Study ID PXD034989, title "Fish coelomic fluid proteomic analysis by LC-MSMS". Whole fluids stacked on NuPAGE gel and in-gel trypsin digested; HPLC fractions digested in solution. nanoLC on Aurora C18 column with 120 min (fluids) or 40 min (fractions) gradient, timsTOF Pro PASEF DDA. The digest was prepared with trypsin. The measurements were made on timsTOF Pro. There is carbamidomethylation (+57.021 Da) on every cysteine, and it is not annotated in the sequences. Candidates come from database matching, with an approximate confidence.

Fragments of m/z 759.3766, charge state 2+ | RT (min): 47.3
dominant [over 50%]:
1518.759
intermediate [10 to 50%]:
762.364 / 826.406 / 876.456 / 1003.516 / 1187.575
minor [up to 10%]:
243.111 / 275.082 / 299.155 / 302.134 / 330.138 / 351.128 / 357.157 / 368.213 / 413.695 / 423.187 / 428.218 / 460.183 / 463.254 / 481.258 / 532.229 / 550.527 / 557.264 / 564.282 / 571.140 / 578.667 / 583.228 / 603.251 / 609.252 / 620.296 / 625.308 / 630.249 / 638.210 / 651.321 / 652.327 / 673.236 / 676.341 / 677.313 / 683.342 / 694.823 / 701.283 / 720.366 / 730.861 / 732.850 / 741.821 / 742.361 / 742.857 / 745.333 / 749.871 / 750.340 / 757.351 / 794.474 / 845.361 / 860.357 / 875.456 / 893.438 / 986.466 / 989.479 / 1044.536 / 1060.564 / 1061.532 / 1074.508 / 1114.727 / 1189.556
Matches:
- TNLEGQITEVEER - fairly high, 90%
Molecular formula: C62H104N18O26
Precursor mass error: +1.1 ppm
Matched intensity: 12%
Residues whose order the peaks leave open: T1-L3, E4-G5, T8-E9, V10-R13
Peak identities:
* 762.36 = y6
* 1003.52 = y8
* 875.46 = y7
* 745.33 = y6-NH3
* 986.47 = b9
* 1189.56 = y10